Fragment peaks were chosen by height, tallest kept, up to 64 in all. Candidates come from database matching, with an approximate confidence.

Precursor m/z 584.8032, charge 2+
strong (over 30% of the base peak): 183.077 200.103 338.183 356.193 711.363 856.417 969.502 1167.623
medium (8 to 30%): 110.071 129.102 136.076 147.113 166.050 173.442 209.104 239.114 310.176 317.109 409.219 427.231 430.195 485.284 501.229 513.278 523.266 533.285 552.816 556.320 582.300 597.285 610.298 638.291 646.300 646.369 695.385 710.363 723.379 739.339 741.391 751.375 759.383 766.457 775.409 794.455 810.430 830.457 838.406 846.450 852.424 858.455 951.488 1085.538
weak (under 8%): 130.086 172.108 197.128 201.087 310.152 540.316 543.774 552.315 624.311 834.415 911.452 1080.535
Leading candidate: AQIDSNIAHTV (99%)
Modifications: none | Elemental formula: C49H81N15O18 | Error: +2.9 ppm | Explained intensity: 47% | Backbone bonds with an ion: 6 of 10 | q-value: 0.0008 | Protein: Trafficking protein particle complex subunit 10 (TRAPPC10, P48553) | Protein positions: 376-386 | Organism: Homo sapiens | Observed mass: 1167.592 Da | Residues whose order the peaks leave open: A1-Q2, S5-N6, H9-V11
Ions assigned: [(200.103, "b2+"), (183.077, "b2-NH3+"), (969.502, "y9+"), (856.417, "y8+"), (356.193, "y3+"), (338.183, "y3-H2O+"), (838.406, "y8-H2O+"), (951.488, "y9-H2O+"), (110.071, "H immonium"), (741.391, "y7+"), (723.379, "y7-H2O+"), (409.219, "y4-H2O+"), (430.195, "internal IDSN"), (209.104, "internal AH"), (427.231, "y4+"), (239.114, "internal HT"), (317.109, "internal DSN"), (1080.535, "y10-NH3+"), (540.316, "y5+"), (310.152, "internal AHT"), (172.108, "a2+")]

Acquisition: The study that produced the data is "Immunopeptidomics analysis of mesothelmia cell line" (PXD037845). Organism: Homo sapiens. A protease was not used on the sample before the peptides were measured. Recorded on Orbitrap Fusion.